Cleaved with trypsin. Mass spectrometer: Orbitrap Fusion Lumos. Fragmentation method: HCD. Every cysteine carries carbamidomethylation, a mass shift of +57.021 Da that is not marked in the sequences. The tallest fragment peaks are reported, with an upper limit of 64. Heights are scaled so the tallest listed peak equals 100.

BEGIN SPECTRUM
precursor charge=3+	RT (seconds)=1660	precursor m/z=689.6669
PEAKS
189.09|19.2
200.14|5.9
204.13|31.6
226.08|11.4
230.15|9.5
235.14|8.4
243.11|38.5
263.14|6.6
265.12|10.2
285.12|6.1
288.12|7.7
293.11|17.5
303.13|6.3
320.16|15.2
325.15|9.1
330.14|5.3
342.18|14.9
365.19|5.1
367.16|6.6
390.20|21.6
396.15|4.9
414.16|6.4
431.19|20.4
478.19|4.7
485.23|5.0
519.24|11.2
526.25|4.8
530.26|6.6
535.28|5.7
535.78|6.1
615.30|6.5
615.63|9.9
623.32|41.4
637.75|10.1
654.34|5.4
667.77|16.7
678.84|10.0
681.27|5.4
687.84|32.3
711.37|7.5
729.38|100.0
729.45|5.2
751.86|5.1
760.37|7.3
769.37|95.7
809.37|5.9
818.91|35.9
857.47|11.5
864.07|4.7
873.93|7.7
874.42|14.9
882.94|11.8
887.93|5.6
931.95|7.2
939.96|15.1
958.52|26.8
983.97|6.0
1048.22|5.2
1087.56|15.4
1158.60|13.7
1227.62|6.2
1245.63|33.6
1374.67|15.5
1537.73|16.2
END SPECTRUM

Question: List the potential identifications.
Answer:
1. TSNQVYESAETKPLEGEGK: 0.99

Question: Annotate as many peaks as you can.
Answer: 189.09 (b2) | 204.13 (y2) | 230.15 (internal-TK) | 235.14 (internal-VY-CO) | 243.11 (internal-NQ) | 263.14 (internal-VY) | 265.12 (internal-YE-CO) | 285.12 (b3-H2O) | 288.12 (internal-ESA) | 293.11 (internal-YE) | 303.13 (b3) | 330.14 (internal-SNQ) | 342.18 (internal-NQV) | 365.19 (y7²⁺) | 390.20 (y4) | 414.16 (b4-NH3) | 431.19 (b4) | 519.24 (y5) | 526.25 (internal-PLEGE) | 530.26 (b5) | 535.28 (y10-H2O²⁺) | 535.78 (y10-H2O²⁺+i) | 615.30 (y6-NH3) | 623.32 (y12²⁺) | 678.84 (y13-H2O²⁺) | 687.84 (y13²⁺) | 711.37 (y7-H2O) | 729.38 (y7) | 760.37 (y14-H2O²⁺) | 769.37 (y14²⁺) | 818.91 (y15²⁺) | 857.47 (y8) | 873.93 (y16-H2O²⁺) | 874.42 (y16-NH3²⁺) | 882.94 (y16²⁺) | 939.96 (y17²⁺) | 958.52 (y9) | 1087.56 (y10) | 1158.60 (y11) | 1227.62 (y12-H2O) | 1245.63 (y12) | 1374.67 (y13) | 1537.73 (y14)

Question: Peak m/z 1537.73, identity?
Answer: The identity of the m/z 1537.73 peak is y14: the last 14 residues (YESAETKPLEGEGK), charge 1+.

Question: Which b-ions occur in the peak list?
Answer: b2, b3, b4 and b5.

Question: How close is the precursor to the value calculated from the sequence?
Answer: The mass error is -0.7 ppm, as the calculated m/z is 689.6674.